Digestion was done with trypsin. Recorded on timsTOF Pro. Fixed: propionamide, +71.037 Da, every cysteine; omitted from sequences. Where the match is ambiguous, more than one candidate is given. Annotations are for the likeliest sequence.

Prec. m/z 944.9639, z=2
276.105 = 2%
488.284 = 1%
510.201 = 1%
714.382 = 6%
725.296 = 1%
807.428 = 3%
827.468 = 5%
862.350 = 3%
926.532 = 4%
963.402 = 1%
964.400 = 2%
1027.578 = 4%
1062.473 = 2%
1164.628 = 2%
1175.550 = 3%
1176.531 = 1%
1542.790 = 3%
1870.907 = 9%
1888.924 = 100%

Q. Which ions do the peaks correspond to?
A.
488.284 → y(4)
714.382 → y(6)
827.468 → y(7)
926.532 → y(8)
1027.578 → y(9)
1164.628 → y(10)
1542.790 → y(13)
807.428 → y(14) 2+
276.105 → b(2)
510.201 → b(4)
725.296 → b(6)
862.350 → b(7)
963.402 → b(8)
1062.473 → b(9)
1175.550 → b(10)
1888.924 → prec

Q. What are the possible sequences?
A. TCAYTNHTVLPEALER - 99%

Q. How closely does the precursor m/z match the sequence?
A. Computed m/z 944.9647, giving -0.9 ppm error.

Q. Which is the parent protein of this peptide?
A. Glycogen phosphorylase, brain form (PYGB, P11216), residues 372 to 387 (shared; other genes: 2).

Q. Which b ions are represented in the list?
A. b2, b4, b6, b7, b8, b9 and b10.